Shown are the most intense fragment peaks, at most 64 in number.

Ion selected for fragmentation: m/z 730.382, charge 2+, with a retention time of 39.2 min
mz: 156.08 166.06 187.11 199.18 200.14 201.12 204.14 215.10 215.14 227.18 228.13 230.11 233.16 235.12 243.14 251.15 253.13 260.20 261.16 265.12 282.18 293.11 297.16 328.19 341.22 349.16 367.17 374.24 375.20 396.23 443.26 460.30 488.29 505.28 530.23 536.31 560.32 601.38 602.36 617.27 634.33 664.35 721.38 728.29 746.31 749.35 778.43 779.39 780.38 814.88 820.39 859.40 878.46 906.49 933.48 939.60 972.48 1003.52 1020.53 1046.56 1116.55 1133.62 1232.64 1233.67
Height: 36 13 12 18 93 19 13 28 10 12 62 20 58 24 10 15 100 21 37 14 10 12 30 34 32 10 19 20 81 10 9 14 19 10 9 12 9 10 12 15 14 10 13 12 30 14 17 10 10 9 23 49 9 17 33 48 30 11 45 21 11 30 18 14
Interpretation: FLNLLIESYNPH (0.99)
Elemental formula: C69H102N16O19; Monoisotopic mass: 1458.7507 Da; Explained intensity: 40%; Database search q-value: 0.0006; Observed mass: 1458.749 Da; Residues the ladder does not order: F1-L2
What each peak is: y2 at 253.13 | b3 at 375.20 | a2 at 233.16 | y7 at 859.40 | b2 at 261.16 | y1 at 156.08 | int. LNL at 341.22 | y6 at 746.31 | y8 at 972.48 | y2-18 at 235.12 | y3 at 367.17 | b4 at 488.29 | y5 at 617.27 | a4 at 460.30 | precursor-18(2+) at 721.38 | y6-18 at 728.29 | y3-18 at 349.16 | b5 at 601.38 | y4 at 530.23

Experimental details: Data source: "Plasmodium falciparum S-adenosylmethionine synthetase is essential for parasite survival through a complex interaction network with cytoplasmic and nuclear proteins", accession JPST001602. Recorded for this sample: organism: Plasmodium falciparum; strain: NF54; extract: streptavidin pull-down of biotinylated proteins; method: nanoLC-MS/MS Orbitrap Exploris 480 DDA positive mode. Proteins were digested with trypsin. The peptide ions were fragmented by HCD.